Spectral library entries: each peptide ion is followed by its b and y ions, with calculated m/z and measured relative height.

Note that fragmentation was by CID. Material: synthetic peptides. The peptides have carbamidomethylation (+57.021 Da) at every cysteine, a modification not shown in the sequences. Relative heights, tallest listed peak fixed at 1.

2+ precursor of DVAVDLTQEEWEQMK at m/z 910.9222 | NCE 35
278.153/0.09 y2
286.140/0.24 b3
385.208/0.18 b4
406.212/0.30 y3
490.213/0.01 y7²⁺
500.235/0.17 b5
535.254/0.74 y4
554.242/0.01 y8²⁺
604.766/0.02 y9²⁺
613.319/0.42 b6
661.308/0.01 y10²⁺
714.367/0.40 b7
718.822/0.02 y11²⁺
721.334/0.86 y5
768.356/0.39 y12²⁺
803.875/0.63 y13²⁺
842.425/0.33 b8
850.376/0.60 y6
853.409/0.03 y14²⁺
971.468/0.41 b9
979.419/0.85 y7
1100.511/0.56 b10
1107.478/0.65 y8
1208.525/1.00 y9
1286.590/0.58 b11
1321.609/0.30 y10
1415.633/0.46 b12
1436.636/0.84 y11
1535.705/0.11 y12
1543.691/0.31 b13
1606.742/0.02 y13
1674.732/0.27 b14

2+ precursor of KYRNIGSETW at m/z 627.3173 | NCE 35
205.097/0.12 y1
292.166/0.02 b2
306.145/0.34 y2
338.200/0.01 b5²⁺
366.711/0.03 b6²⁺
410.227/0.06 b7²⁺
435.187/0.03 y3
448.267/0.09 b3
474.749/0.24 b8²⁺
481.738/0.01 y8²⁺
522.219/0.02 y4
525.272/1.00 b9²⁺
562.310/0.13 b4
563.270/0.04 y9²⁺
579.241/0.06 y5
675.394/0.34 b5
692.325/0.03 y6
732.415/0.20 b6
806.368/0.03 y7
819.447/0.09 b7
948.490/0.54 b8
962.469/0.13 y8
1049.537/0.13 b9
1125.532/0.27 y9

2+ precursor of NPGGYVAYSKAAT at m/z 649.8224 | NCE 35
191.103/0.01 y2
212.103/0.02 b2
262.140/0.01 y3
269.124/0.01 b3
326.146/0.01 b4
356.187/0.01 y7²⁺
390.235/0.03 y4
405.721/0.01 y8²⁺
477.267/0.08 y5
487.253/0.01 y9²⁺
489.209/0.05 b5
519.256/0.04 b10²⁺
544.275/0.01 y11²⁺
554.775/0.32 b11²⁺
588.278/0.11 b6
590.293/1.00 b12²⁺
592.801/0.24 y12²⁺
659.315/0.05 b7
711.367/0.16 y7
810.436/0.10 y8
822.378/0.10 b8
909.410/0.06 b9
973.499/0.03 y9
1030.520/0.05 y10
1037.505/0.06 b10
1087.542/0.03 y11
1108.542/0.12 b11
1179.579/0.05 b12
1184.595/0.01 y12